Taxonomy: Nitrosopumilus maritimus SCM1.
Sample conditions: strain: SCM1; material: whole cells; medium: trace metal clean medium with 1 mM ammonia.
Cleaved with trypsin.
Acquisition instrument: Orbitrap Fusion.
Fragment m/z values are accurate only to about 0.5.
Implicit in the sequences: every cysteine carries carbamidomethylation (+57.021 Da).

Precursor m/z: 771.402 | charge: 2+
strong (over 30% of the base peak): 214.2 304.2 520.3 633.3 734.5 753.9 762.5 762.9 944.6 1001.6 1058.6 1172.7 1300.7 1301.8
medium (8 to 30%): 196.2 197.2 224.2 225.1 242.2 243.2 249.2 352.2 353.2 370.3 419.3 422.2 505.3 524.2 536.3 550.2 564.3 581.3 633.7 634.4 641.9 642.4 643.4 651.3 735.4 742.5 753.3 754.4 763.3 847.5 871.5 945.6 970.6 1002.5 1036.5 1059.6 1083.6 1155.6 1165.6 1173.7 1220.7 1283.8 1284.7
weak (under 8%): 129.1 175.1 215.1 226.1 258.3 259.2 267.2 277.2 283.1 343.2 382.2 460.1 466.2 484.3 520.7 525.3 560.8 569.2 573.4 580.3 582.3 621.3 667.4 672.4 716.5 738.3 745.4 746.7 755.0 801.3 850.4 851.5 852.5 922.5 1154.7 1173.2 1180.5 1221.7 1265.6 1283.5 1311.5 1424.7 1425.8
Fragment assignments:
175.1  y1
304.2  y2
419.3  y3
520.3  y4
633.3  y5
734.5  y6
847.5  y7
944.6  y8
1001.6  y9
1058.6  y10
1172.7  y11
1300.7  y12
242.2  b2
370.3  b3
484.3  b4
716.5  y6-H2O
1154.7  y11-H2O
1155.6  y11-NH3
641.9  y12-H2O++
224.2  b2-H2O
352.2  b3-H2O
353.2  b3-NH3
466.2  b4-H2O
524.2  b5-NH3
580.3  b6-H2O
581.3  b6-NH3
1220.7  b12-H2O
214.2  a2
667.4  a7
762.5  p-H2O++
525.3  b5-NH3 isotope
582.3  b6-NH3 isotope
735.4  y6 isotope
945.6  y8 isotope
1002.5  y9 isotope
1059.6  y10 isotope
1301.8  y12 isotope
Top candidate: QIQNGGPLTLTDER, probability 0.99
Elemental formula: C64H108N20O24 | Calculated mass: 1540.7845 Da | From protein: Polysaccharide biosynthesis protein CapD (Nmar_0117, A9A156) | Taxon: Nitrosopumilus maritimus | Precursor neutral mass: 1540.789 Da